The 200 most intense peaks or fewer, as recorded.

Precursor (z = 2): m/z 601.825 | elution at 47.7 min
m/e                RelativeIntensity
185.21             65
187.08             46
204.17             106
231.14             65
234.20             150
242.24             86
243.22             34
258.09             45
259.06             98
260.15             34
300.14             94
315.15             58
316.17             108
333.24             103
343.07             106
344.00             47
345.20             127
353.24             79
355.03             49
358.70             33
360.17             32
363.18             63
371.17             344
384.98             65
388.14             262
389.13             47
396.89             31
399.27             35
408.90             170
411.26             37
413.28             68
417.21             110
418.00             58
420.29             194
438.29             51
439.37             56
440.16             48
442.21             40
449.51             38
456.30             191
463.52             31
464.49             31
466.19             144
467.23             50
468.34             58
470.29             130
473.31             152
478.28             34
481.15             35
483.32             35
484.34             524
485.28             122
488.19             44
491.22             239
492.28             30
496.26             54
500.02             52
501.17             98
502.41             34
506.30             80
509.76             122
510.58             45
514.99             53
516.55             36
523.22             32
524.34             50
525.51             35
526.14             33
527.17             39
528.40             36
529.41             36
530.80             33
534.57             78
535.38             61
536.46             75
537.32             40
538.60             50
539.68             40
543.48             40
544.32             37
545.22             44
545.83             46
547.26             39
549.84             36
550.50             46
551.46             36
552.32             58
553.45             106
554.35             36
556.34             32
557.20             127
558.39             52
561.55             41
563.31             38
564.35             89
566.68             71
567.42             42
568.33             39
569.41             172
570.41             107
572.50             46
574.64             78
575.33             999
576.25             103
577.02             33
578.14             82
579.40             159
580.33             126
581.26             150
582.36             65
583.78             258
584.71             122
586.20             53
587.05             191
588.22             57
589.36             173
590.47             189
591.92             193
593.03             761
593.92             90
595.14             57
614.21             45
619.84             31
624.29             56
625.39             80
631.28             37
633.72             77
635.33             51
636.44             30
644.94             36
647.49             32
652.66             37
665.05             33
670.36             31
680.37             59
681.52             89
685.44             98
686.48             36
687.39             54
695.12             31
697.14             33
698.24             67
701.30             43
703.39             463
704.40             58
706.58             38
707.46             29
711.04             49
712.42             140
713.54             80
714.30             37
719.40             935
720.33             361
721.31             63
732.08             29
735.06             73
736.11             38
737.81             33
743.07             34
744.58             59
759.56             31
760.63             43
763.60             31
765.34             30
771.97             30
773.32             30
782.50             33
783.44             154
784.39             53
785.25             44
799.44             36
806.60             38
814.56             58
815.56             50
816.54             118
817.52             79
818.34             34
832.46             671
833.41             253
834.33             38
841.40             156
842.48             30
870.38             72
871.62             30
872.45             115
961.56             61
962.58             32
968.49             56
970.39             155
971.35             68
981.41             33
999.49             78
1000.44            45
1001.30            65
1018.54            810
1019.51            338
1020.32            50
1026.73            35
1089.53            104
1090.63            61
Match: LAGELLDASEGK 0.99
PTMs: none
Elemental formula: C51H87N13O20
Intensity explained: 39%
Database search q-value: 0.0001
Neutral mass: 1201.635 Da
Order not fixed by the main ion series: L6-D7, G11-K12
Peak annotations:
204.17 → y_2
333.24 → y_3
420.29 → y_4
491.22 → y_5
719.40 → y_7
832.46 → y_8
961.56 → y_9
1018.54 → y_10
509.76 → y_10++
1089.53 → y_11
185.21 → b_2
242.24 → b_3
371.17 → b_4
484.34 → b_5
712.42 → b_7
783.44 → b_8
999.49 → b_10
316.17 → y_3-NH3
473.31 → y_5-H2O
353.24 → b_4-H2O
579.40 → b_6-H2O
456.30 → a_5
569.41 → a_6
593.03 → precursor-H2O++
485.28 → b_5 isotope
492.28 → y_5 isotope
713.54 → b_7 isotope
720.33 → y_7 isotope
784.39 → b_8 isotope
833.41 → y_8 isotope
962.58 → y_9 isotope
1019.51 → y_10 isotope
1090.63 → y_11 isotope

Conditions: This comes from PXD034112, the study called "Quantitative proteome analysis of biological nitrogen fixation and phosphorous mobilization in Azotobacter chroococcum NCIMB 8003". Experimental condition: organism: Azotobacter chroococcum; strain: NCIMB 8003; material: cells. Digestion enzyme: trypsin. Run on Orbitrap Fusion, fragmented with CID. Low-resolution MS/MS; allow 0.5 m/z on fragment masses.